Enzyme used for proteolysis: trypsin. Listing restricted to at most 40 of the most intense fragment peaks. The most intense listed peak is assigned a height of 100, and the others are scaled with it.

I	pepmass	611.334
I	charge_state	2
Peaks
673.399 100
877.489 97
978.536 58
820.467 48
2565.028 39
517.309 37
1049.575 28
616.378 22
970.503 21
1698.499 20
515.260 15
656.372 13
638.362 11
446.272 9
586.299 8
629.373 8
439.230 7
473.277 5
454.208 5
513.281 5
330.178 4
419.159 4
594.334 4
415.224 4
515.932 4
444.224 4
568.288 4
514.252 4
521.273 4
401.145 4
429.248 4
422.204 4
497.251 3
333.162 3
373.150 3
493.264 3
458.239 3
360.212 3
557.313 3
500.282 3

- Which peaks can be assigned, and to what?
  {"y7": 673.40, "y9": 877.49, "y10": 978.54, "y8": 820.47, "y5": 517.31, "y11": 1049.58, "y6": 616.38, "y7-NH3": 656.37, "y4": 446.27, "y3-NH3": 330.18, "y4-NH3": 429.25, "y5-NH3": 500.28}

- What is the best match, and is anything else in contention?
  TAATGFGVAVTAR
Estimated probability: 99%